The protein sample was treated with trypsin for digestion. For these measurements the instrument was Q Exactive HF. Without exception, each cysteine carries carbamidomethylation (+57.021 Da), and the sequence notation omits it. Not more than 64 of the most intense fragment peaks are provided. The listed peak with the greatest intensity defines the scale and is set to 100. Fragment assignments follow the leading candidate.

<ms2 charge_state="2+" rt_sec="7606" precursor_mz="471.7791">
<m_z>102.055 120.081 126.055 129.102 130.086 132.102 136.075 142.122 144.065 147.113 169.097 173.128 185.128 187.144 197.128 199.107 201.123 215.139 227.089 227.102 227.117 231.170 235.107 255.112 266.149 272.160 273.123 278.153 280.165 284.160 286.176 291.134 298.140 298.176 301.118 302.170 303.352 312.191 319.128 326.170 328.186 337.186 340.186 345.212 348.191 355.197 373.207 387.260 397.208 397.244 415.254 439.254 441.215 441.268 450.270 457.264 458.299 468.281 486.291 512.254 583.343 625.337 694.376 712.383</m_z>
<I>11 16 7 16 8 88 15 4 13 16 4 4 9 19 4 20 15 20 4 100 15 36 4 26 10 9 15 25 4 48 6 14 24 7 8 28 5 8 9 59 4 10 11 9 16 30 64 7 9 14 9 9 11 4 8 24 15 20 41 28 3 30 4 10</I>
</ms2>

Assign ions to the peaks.
- y1 +L, 132.102
- y2 +V, 231.170
- y4 +PE, 457.264
- b2 +IT, 215.139
- b3 +S, 302.170
- b4 +L, 415.254
- b5 +A, 486.291
- b6 +P, 583.343
- b7 +E, 712.383
- y4-H2O, 439.254
- b2-H2O, 197.128
- b3-H2O, 284.160
- b4-H2O, 397.244
- b5-H2O, 468.281
- b7-H2O, 694.376
- a2, 187.144
- a4, 387.260
- a5, 458.299
- int. SLA, 272.160
- int. APE, 298.140
- int. PEV, 326.170
- int. TSLA, 373.207
- int. APEV, 397.208
- imm E, 102.055

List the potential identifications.
ITSLAPEVL 0.99

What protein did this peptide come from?
Large ribosomal subunit protein uL14 (rplN, B9L6M3, Nautilia profundicola), residues 114 to 122.

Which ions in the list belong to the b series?
b2, b3, b4, b5, b6 and b7.

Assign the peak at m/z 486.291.
The peak at m/z 486.291 is assigned to b5, which represents the first 5 residues (ITSLA), charge 1+.

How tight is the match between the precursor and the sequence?
With a calculated m/z of 471.7790, the error comes to +0.3 ppm.